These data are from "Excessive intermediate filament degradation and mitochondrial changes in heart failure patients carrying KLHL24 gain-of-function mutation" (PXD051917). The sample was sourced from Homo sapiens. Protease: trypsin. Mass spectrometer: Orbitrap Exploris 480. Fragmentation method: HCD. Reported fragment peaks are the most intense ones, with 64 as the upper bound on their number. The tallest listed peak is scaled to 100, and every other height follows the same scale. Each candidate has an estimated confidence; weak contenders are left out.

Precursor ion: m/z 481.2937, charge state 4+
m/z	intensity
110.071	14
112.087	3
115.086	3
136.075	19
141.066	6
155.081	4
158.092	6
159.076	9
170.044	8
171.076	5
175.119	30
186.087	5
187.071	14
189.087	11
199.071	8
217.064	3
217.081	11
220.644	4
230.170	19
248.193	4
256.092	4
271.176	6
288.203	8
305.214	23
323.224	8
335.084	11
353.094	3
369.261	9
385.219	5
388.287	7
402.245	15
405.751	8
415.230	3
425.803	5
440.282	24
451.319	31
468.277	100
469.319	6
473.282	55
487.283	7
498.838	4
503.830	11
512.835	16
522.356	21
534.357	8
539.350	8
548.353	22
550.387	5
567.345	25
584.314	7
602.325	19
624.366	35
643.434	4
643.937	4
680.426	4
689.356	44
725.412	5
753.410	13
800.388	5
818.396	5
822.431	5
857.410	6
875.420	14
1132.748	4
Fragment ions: y1 +K[TMTpro] 451.319 | y2 +A 522.356 | y4 +SA 680.426 | b1 2+ +[TMTpro]-K[TMTpro] 369.261 | b2 2+ +L 425.803 | b3 2+ +S 469.319 | b4 2+ +S 512.835 | b5 2+ +A 548.353 | y9-H2O 2+ 584.314 | b4-H2O 2+ 503.830 | b5-H2O 2+ 539.350 | whole tag 305.214
Candidate: [TMTpro]-K[TMTpro]LSSAM[Oxidation]SAAK[TMTpro]
Estimated confidence: 99%
Other contenders: n/a
Mods: a TMTpro tag on the N-terminus, a TMTpro tag on K1, oxidation on M6 and a TMTpro tag on K10
Elemental formula: C65[13C]21H151N15[15N]6O24S
Backbone bonds with an ion: 8 of 9
Protein's organism: Homo sapiens
Measured neutral mass: 1921.146 Da
Residues whose order the peaks leave open: S7-A8
Probable co-eluting peptide: [TMTpro]-YVGESEANIR (3+), giving y1 175.119 | y2 288.203 | y3 402.245 | y4 473.282 | b2 567.345 | y5 602.325 | b3 624.366 | y6 689.356 | b4 753.410 | y7 818.396 | y8 875.420